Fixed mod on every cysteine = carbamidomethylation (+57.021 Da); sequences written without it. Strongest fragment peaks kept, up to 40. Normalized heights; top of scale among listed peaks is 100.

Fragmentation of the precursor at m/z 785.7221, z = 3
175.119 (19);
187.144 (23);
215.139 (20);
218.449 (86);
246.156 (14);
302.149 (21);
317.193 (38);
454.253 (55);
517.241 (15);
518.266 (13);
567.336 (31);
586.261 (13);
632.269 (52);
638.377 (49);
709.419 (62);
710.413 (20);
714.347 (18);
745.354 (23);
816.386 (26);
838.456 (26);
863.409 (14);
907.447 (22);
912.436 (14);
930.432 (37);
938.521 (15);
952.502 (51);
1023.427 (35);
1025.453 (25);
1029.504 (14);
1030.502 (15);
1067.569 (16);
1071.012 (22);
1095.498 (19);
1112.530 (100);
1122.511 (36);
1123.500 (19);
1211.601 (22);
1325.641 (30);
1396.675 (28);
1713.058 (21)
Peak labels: y(10) at 1112.53, y(7) at 709.42, y(4) at 454.25, y(9) at 952.50, y(6) at 638.38, y(3) at 317.19, y(5) at 567.34, y(12) at 1325.64, y(13) at 1396.68, y(8) at 838.46, a(2) at 187.14, y(11) at 1211.60, y(21)^2 at 1071.01, internal-PGF at 302.15, b(2) at 215.14, y(1) at 175.12, y(10)-NH3 at 1095.50, y(21)^3 at 714.35, internal-PGFSGA at 517.24, y(2) at 246.16
Candidates, best first:
  LTPGFSGADIANVCNEAALHAAR	99%
Mods: only the fixed ones | Calculated mass: 2354.1437 Da | Mass error: +0.3 ppm | Bonds covered: 14 of 22 | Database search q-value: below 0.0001 | Protein match: EG:100G10.7 protein (Spg7, O76867) | Position in protein: 546-568 | Species: Drosophila melanogaster | Precursor neutral mass: 2354.144 Da | Residues the ladder does not order: L1-T2, P3-I10

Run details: Taxon: Drosophila melanogaster. Recorded for this sample: material: flight muscle. Enzyme: trypsin. The peptide ions were fragmented by HCD; the mass spectrometer was Q Exactive HF.